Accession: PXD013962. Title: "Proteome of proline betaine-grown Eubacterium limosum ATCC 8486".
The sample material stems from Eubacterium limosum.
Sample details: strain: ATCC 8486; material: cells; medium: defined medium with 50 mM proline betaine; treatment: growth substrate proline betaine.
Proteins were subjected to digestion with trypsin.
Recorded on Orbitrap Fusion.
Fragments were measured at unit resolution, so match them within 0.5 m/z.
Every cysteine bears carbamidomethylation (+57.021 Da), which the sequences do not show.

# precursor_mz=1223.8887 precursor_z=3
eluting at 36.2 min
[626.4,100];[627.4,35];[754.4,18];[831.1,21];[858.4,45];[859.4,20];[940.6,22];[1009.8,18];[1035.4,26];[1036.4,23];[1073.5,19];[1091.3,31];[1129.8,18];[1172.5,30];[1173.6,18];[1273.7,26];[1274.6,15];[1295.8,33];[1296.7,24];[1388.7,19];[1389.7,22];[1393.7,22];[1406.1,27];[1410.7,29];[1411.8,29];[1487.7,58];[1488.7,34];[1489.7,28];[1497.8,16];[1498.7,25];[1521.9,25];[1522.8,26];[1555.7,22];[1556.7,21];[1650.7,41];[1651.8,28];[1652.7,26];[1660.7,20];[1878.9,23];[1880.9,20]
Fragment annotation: 626.4: y6 | 627.4: y6 M+1 | 754.4: y7 | 831.1: y15^2+ | 940.6: y9 | 1009.8: y18^2+ | 1091.3: y19^2+ | 1295.8: y12 | 1296.7: y12 M+1 | 1393.7: y13-NH3 | 1406.1: y25^2+ | 1410.7: y13 | 1411.8: y13 M+1 | 1497.8: y14 | 1522.8: b27^2+ | 1660.7: y15 | 1880.9: b17
Leading candidate: MESVENAVSQVTDVYDLEYSDPEEGEQPPTALK
How sure: 0.90
Not ruled out: none found
Calculated mass: 3668.6563 Da
Error: -3.3 ppm
Share of listed intensity explained: 45%
Bonds covered: 11 of 32
Precursor neutral mass: 3668.644 Da
Stretches of unproven order: M1-V8, S9-V14, D16-L17, P22-E24, G25-E26, P28-K33